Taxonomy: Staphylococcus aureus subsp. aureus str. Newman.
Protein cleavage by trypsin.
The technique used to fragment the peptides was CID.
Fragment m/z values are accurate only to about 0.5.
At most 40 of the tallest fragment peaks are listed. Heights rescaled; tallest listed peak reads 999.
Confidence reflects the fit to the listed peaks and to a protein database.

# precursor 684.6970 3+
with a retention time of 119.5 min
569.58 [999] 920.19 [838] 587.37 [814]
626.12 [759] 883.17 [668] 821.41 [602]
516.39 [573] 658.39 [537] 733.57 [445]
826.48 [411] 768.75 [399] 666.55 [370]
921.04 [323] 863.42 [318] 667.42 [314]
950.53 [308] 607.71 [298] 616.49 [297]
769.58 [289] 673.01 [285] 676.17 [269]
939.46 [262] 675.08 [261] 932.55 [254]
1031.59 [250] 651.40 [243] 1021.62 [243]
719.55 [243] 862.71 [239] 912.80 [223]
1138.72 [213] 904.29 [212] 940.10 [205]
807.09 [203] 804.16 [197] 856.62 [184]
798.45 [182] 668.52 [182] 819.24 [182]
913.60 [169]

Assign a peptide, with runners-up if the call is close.
* KVFDNSQLVAEYAADIIR (prob. 99%)

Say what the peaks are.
{"y4": 516.39, "y5": 587.37, "b11++": 616.49, "y6": 658.39, "b13++": 733.57, "b14++": 768.75, "y7": 821.41, "b15++": 826.48, "b16++": 883.17, "b8": 932.55, "b17++": 939.46, "y8": 950.53, "y9": 1021.62, "b9": 1031.59}

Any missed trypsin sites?
Missed sites: 1, after K1.

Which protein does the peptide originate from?
Uncharacterized protein (NWMN_1746, A0A0H3KHB9), residues 6 to 23.